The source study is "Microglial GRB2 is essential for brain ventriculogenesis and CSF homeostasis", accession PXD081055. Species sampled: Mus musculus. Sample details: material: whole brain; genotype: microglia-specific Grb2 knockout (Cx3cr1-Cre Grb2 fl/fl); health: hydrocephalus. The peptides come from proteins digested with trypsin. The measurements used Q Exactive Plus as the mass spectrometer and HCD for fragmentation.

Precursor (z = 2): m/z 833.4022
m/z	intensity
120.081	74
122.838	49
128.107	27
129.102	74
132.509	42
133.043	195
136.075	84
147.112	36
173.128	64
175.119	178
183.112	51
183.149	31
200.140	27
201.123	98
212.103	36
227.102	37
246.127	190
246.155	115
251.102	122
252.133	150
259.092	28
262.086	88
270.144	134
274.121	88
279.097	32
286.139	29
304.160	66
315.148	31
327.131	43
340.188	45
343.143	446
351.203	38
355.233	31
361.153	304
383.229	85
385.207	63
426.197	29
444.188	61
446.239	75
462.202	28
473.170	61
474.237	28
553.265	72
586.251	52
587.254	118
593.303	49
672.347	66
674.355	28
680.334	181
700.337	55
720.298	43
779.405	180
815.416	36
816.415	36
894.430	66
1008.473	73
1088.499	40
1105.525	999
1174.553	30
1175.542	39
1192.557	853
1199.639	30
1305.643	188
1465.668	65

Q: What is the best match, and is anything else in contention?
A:
1. VTC[Carbamidomethyl]ISPNDVSFAEAR [99%]

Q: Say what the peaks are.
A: [(120.081, "F immonium"), (133.043, "C(cam) immonium"), (173.128, "a(2)+"), (175.119, "y(1)+"), (183.112, "b(2)-H2O+"), (201.123, "b(2)+"), (212.103, "internal PN"), (246.127, "internal C[Carbamidomethyl]I-CO"), (246.155, "y(2)+"), (262.086, "internal TC[Carbamidomethyl]"), (274.121, "internal C[Carbamidomethyl]I"), (327.131, "internal PND"), (343.143, "b(3)-H2O+"), (361.153, "b(3)+"), (426.197, "internal PNDV"), (446.239, "y(4)+"), (462.202, "internal TC[Carbamidomethyl]IS"), (474.237, "b(4)+"), (553.265, "y(10)++"), (593.303, "y(5)+"), (680.334, "y(6)+"), (779.405, "y(7)+"), (894.430, "y(8)+"), (1008.473, "y(9)+"), (1088.499, "y(10)-NH3+"), (1105.525, "y(10)+"), (1174.553, "y(11)-H2O+"), (1192.557, "y(11)+"), (1305.643, "y(12)+"), (1465.668, "y(13)+")]